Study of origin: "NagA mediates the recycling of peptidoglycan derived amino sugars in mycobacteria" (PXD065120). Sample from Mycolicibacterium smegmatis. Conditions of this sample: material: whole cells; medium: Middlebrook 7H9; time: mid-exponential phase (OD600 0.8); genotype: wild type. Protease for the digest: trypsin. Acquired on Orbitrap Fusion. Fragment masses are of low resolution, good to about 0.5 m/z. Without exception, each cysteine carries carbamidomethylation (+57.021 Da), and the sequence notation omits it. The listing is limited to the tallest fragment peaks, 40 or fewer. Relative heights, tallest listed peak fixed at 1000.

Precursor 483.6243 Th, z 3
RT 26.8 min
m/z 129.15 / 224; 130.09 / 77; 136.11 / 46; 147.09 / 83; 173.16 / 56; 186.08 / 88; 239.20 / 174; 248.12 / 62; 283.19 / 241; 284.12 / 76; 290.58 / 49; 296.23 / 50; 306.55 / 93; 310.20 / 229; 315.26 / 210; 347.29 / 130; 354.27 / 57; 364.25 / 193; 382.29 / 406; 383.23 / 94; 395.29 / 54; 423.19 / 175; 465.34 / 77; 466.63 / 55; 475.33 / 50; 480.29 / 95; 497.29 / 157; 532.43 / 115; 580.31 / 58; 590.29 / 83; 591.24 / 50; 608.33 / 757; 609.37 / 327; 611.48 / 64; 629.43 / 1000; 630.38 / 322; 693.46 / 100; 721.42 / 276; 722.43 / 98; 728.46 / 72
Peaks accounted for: 147.09 -> y1+ +K | 248.12 -> y2+ +T | 347.29 -> y3+ +V | 475.33 -> y4+ +K | 532.43 -> y5+ +G | 629.43 -> y6+ +P | 315.26 -> y6++ | 728.46 -> y7+ +V | 239.20 -> b2+ +TH | 310.20 -> b3+ +A | 423.19 -> b4+ +I | 480.29 -> b5+ +G | 608.33 -> b6+ +Q | 721.42 -> b7+ +I | 129.15 -> y1-H2O+ | 611.48 -> y6-H2O+ | 590.29 -> b6-H2O+ | 580.31 -> a6+ | 609.37 -> b6+ M+1 | 630.38 -> y6+ M+1 | 722.43 -> b7+ M+1
Candidate peptides:
- THAIGQIVPGKVTK 99%
Chemical formula: C65H113N19O18
Error: -0.0 ppm
Share of listed intensity explained: 70%
Taxon: Mycolicibacterium smegmatis
Precursor neutral mass: 1447.851 Da
Order taken from the database: T1-H2